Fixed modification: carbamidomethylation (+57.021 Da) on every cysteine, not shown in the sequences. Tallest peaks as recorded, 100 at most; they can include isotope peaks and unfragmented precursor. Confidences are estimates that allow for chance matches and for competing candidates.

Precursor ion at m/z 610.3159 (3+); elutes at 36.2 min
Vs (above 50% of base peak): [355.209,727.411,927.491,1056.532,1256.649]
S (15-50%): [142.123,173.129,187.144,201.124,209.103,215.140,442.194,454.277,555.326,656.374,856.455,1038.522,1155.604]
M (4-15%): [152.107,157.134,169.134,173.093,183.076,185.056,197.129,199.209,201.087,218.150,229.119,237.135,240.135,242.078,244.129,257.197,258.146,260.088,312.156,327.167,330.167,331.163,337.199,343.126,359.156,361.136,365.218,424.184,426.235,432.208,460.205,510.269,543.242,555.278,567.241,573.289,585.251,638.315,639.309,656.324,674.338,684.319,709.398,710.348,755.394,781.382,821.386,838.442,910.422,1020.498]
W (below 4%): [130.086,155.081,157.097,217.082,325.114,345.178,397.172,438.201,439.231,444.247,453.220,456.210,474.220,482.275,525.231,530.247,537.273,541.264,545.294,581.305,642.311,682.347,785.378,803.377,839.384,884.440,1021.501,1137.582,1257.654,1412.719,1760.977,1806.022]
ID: LTDSGVTVEAEATTVHAK [0.99]
PTMs: none; Calculated mass: 1827.9214 Da; Precursor mass error: +2.4 ppm; Intensity explained: 74%; Backbone bonds with an ion: 14 of 17; Observed mass: 1827.926 Da
Labelled peaks: 130.086: y1-NH3, 155.081: internal-AT-H2O, 157.097: internal-GV, 173.093: internal-AT, 183.076: internal-EA-H2O, 187.144: a2, 197.129: b2-H2O, 201.087: internal-EA, 201.124: y2-NH3, 209.103: internal-HA, 215.140: b2, 217.082: internal-TD, 218.150: y2, 229.119: internal-VE, 237.135: internal-VH, 240.135: internal-GVT-H2O, 242.078: internal-DSG-H2O, 244.129: internal-SGV, 258.146: internal-GVT, 260.088: internal-DSG, 312.156: b3-H2O, 330.167: b3, 337.199: y3-H2O, 345.178: internal-SGVT, 355.209: y3, 359.156: internal-DSGV, 361.136: internal-TDSG, 439.231: internal-TTVH, 454.277: y4, 456.210: b5-H2O, 474.220: b5, 545.294: a6, 555.278: b6-H2O, 555.326: y5, 573.289: b6, 656.324: b7-H2O, 656.374: y6, 674.338: b7, 709.398: y7-H2O, 727.411: y7, 755.394: b8-H2O, 838.442: y8-H2O, 856.455: y8, 884.440: b9-H2O, 927.491: y9, 1038.522: y10-H2O, 1056.532: y10, 1137.582: y11-H2O, 1155.604: y11, 1256.649: y12, 1257.654: y12 iso1

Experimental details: Sample conditions: organism: Treponema phagedenis; material: cell pellet. Proteins were subjected to digestion with trypsin. For these measurements the instrument was Q Exactive.